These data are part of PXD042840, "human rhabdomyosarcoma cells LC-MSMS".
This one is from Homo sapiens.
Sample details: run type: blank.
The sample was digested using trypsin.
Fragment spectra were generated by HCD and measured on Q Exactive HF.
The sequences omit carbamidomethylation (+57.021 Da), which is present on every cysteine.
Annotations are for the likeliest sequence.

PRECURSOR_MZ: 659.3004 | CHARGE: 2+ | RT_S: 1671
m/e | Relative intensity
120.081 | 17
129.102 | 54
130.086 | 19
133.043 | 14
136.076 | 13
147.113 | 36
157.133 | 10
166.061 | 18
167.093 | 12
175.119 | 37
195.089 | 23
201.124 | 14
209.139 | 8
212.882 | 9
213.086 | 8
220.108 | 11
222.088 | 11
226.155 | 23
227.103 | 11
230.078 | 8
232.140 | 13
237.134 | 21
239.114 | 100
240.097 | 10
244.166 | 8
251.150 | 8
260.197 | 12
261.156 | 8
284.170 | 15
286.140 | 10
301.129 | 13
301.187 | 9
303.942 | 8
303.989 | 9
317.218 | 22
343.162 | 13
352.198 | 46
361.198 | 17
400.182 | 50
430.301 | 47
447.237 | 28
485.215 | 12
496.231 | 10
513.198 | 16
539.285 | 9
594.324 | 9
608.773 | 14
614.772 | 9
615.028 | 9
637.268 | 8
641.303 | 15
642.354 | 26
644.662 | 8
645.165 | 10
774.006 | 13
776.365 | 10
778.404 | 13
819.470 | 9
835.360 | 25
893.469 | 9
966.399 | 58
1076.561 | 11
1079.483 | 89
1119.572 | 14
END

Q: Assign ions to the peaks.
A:
* 175.119 = y1
* 361.198 = y2
* 835.360 = y6
* 966.399 = y7
* 1079.483 = y8
* 608.773 = y9^2
* 239.114 = b2
* 352.198 = b3

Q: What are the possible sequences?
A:
#1 THLMSEEEWR (0.99)

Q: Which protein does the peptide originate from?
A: Cyclin-dependent kinases regulatory subunit 2 (CKS2, P33552), residues 35 to 44.

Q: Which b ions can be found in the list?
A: b2 and b3.

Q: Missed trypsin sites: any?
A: None were missed.